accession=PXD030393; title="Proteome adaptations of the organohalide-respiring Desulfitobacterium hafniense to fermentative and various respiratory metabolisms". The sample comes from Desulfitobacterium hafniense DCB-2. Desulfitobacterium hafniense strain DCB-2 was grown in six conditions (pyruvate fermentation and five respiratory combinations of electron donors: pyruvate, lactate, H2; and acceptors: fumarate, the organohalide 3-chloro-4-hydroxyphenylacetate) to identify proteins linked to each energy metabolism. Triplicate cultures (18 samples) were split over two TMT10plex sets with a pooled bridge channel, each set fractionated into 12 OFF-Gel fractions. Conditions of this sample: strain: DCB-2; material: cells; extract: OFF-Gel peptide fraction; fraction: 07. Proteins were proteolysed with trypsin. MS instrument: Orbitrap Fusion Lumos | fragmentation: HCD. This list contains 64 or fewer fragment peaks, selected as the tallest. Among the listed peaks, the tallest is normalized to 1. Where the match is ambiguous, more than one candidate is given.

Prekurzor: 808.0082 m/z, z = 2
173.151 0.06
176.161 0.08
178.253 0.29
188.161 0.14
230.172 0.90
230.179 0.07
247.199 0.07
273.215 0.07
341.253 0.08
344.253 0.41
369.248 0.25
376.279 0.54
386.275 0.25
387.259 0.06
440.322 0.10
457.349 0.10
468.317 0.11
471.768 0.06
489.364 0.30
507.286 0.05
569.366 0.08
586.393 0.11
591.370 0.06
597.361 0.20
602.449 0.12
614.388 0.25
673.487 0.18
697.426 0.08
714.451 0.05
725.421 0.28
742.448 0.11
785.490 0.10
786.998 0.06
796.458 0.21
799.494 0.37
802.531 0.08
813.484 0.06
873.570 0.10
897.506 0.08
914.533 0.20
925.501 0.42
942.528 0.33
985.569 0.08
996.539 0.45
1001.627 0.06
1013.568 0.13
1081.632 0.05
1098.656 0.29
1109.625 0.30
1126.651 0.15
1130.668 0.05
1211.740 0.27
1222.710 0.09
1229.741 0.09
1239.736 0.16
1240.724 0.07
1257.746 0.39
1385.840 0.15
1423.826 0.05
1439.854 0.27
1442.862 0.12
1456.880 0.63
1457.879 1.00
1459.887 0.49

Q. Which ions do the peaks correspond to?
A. 376.279 y1+, 489.364 y2+, 602.449 y3+, 673.487 y4+, 802.531 y5+, 873.570 y6+, 1001.627 y7+, 1130.668 y8+, 1229.741 y9+, 386.275 b1+, 614.388 b3+, 742.448 b4+, 813.484 b5+, 942.528 b6+, 471.768 b6++, 1013.568 b7+, 507.286 b7++, 1126.651 b8+, 1239.736 b9+, 1211.740 y9-H2O+, 468.317 b2-NH3+, 597.361 b3-NH3+, 725.421 b4-NH3+, 796.458 b5-NH3+, 925.501 b6-NH3+, 996.539 b7-NH3+, 1109.625 b8-NH3+, 1222.710 b9-NH3+, 457.349 a2+, 586.393 a3+, 714.451 a4+, 785.490 a5+, 914.533 a6+, 985.569 a7+, 1098.656 a8+, 799.494 precursor-NH3++, 230.172 whole tag

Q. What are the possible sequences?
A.
1) [TMT6plex]-RVEQAEALLK[TMT6plex]: 0.99

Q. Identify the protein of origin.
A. ExsB family protein (Dhaf_1385, B8G2C3), residues 191 to 200.

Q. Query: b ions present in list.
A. b1, b3, b4, b5, b6, b7, b8 and b9.